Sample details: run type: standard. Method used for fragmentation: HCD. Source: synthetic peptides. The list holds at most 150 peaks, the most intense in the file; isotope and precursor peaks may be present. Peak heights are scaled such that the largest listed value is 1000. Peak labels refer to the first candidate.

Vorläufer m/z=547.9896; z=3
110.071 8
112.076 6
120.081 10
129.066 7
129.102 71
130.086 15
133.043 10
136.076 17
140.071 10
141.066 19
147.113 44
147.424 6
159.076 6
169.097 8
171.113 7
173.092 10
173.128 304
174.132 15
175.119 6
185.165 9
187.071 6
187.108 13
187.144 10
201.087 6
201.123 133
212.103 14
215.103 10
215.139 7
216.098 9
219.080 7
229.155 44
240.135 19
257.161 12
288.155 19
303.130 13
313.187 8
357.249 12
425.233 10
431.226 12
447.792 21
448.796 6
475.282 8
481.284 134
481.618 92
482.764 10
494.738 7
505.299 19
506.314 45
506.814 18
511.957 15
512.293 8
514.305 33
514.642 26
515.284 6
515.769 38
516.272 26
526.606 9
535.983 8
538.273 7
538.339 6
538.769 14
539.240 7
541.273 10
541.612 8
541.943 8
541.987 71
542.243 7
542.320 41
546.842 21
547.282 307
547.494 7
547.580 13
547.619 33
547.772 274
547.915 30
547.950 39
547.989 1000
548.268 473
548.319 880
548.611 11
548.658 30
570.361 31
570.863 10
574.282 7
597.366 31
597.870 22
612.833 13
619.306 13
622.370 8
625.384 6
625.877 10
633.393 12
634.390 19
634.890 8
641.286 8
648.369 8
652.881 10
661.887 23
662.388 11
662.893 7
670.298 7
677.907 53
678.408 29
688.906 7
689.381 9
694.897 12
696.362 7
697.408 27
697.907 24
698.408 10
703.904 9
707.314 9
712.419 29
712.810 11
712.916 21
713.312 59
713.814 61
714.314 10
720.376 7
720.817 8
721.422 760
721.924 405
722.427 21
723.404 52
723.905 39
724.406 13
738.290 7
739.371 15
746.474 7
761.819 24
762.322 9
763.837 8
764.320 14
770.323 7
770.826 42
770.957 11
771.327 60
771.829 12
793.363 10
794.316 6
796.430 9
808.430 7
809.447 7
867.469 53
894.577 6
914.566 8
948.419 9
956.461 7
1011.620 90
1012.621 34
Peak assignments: y1 +K at 147.11 | y5 at 505.30 | y6 +K at 633.39 | y7 +L at 746.47 | y9 +PA at 914.57 | y10 +P at 1011.62 | y10++ at 506.31 | y11++ +K at 570.36 | y12++ +Q at 634.39 | y13++ +S at 677.91 | y14++ +S at 721.42 | y14+++ at 481.28 | y15++ +V at 770.96 | y15+++ at 514.31 | b2 +TV at 201.12 | b3 +S at 288.16 | y1-H2O at 129.10 | y1-NH3 at 130.09 | y2-NH3 at 229.16 | y12-H2O++ at 625.38 | y12-NH3++ at 625.88 | y14-H2O++ at 712.42 | a2 at 173.13 | precursor-H2O+++ at 541.99 | precursor+++ at 547.99 | PA internal at 169.10 | AT internal at 173.09 | VS internal at 187.11 | SQ internal at 216.10 | QK internal at 257.16 | SSQ internal at 303.13 | SSQK internal at 431.23 | a2 isotope at 174.13 | y14+++ isotope at 481.62 | y10++ isotope at 506.81 | y15+++ isotope at 514.64 | precursor-H2O+++ isotope at 542.32 | precursor+++ isotope at 548.32 | precursor+++ 2nd isotope at 548.66 | y11++ isotope at 570.86 | y12++ isotope at 634.89 | y13++ isotope at 678.41 | y14-H2O++ isotope at 712.92 | y14++ isotope at 721.92 | y14++ 2nd isotope at 722.43 | y10 isotope at 1012.62
Top hit: TVSSQKPPALKATSVK, probability 99%
Modifications: none
Chemical formula: C72H128N20O23
Precursor mass error: +0.5 ppm
Matched intensity: 65%
Backbone bonds with an ion: 11 of 15